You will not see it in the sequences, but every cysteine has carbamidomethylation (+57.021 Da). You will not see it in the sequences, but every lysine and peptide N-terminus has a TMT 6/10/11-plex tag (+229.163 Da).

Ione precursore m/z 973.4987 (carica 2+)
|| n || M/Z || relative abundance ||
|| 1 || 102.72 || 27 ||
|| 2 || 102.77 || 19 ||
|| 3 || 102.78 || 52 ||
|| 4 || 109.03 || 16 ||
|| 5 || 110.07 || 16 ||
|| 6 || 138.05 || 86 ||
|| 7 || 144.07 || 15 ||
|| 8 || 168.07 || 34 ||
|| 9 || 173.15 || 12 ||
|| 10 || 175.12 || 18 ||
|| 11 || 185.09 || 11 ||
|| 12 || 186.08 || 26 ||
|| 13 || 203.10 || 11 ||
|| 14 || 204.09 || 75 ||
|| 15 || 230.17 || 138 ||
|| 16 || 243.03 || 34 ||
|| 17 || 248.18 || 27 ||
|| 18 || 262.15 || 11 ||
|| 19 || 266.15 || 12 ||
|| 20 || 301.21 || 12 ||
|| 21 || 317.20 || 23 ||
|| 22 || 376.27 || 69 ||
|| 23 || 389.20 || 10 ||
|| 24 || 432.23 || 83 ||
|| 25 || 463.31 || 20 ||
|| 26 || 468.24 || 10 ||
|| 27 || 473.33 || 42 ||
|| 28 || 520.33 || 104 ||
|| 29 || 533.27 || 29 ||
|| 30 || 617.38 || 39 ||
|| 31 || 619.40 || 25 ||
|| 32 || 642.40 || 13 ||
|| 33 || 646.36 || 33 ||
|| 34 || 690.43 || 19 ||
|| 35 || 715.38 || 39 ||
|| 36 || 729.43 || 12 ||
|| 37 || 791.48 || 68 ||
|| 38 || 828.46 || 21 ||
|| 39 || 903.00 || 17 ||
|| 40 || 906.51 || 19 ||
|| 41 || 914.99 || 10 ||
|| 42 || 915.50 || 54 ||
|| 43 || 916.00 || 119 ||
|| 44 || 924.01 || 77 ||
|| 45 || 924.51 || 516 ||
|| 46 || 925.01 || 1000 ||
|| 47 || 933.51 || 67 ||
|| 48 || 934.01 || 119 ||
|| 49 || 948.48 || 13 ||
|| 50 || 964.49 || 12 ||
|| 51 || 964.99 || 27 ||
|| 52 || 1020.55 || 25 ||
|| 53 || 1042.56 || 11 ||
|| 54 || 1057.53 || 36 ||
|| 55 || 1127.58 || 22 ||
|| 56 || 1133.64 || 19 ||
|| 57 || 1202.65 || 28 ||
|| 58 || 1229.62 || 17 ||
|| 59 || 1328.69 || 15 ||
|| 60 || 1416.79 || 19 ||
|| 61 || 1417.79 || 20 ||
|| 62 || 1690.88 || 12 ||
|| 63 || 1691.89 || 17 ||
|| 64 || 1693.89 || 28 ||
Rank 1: SDTLS[Phospho]LNDTAVGSK
Assignment confidence: very strong
Modified residues: phosphorylation on S5; Elemental formula: C73[13C]8H139N18[15N]2O32P; Calculated monoisotopic mass: 1944.9811 Da; Mass error: +0.9 ppm; Matched intensity: 67%
Peak assignments:
376.27,y1
463.31,y2
520.33,y3
619.40,y4
690.43,y5
791.48,y6
906.51,y7
1020.55,y8
1133.64,y9
317.20,b1
432.23,b2
533.27,b3
646.36,b4
1202.65,y10-H3PO4
1416.79,y12-H3PO4
715.38,b5-H3PO4
828.46,b6-H3PO4
1057.53,b8-H3PO4
1229.62,b10-H3PO4
1328.69,b11-H3PO4
924.51,prec-H3PO4(2+)
964.49,prec-H2O(2+)
964.99,prec-NH3(2+)
230.17,cleaved tag
925.01,prec-H3PO4(2+) isotope
1417.79,y12-H3PO4 isotope

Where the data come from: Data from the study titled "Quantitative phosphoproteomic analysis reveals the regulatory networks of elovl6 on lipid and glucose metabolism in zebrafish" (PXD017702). The sample was sourced from Danio rerio. The sample: material: liver; extract: IMAC phosphopeptide enrichment; tmt mix: wild type and elovl6 knockout livers. Protease: trypsin. Peptides were fragmented with HCD and the spectra were recorded on Q Exactive Plus.